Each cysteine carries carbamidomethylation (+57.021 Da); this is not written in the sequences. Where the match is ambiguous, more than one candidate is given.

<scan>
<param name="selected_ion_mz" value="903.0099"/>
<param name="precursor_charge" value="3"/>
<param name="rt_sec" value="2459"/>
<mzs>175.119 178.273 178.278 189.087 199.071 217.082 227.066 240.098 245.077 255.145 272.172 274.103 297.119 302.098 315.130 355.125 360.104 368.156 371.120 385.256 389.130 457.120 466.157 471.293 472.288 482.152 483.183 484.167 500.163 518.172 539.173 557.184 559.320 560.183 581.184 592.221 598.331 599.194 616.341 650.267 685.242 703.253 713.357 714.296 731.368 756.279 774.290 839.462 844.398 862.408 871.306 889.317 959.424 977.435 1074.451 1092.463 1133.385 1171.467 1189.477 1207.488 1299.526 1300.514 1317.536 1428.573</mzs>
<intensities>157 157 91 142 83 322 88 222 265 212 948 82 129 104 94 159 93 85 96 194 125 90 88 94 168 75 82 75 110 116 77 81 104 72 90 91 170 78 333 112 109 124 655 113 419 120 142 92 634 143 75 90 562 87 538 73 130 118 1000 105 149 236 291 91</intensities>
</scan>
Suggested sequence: SEGDEGQADEDEQQDDDMN[Ammonia-loss]GSSLPR, favoured
Neutral mass: 2706.008 Da
Labelled peaks: {"1189.477": "y11+", "272.172": "y2+", "713.357": "y7+", "844.398": "y8+", "959.424": "y9+", "1074.451": "y10+", "616.341": "y6+", "217.082": "b2+", "1317.536": "y12+", "245.077": "int(DE)", "1300.514": "y12-NH3+", "255.145": "y2-NH3+", "385.256": "y3+", "598.331": "y6-H2O+", "472.288": "y4+", "175.119": "y1+", "1299.526": "y12-H2O+", "189.087": "a2+", "774.290": "b8+", "1133.385": "b11+", "297.119": "int(EGQ-H2O)", "389.130": "b4+", "703.253": "b7+", "756.279": "b8-H2O+", "1171.467": "y11-H2O+", "518.172": "b5+", "714.296": "y13-H2O++", "650.267": "y12-H2O++", "500.163": "b5-H2O+", "685.242": "b7-H2O+", "559.320": "y5+", "302.098": "int(EGD)", "371.120": "b4-H2O+", "315.130": "int(EGQ)", "360.104": "int(DED)", "1428.573": "y13-NH3+", "889.317": "b9+", "227.066": "int(DE-H2O)", "199.071": "b2-H2O+", "274.103": "b3+", "557.184": "b6-H2O+", "871.306": "b9-H2O+"}

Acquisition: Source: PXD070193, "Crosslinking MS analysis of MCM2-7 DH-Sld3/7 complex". Material from Saccharomyces cerevisiae was analysed. Experimental condition: run type: fraction series; material: purified MCM2-7 double hexamer-Sld3/Sld7 protein complex; treatment: BS3 crosslinking; dose: 5 mM BS3; extract: tryptic peptides, size exclusion enriched crosslinked peptides; fraction: SEC fraction 10. Peptides were generated by digestion with trypsin. Acquisition was done on Orbitrap Fusion Lumos.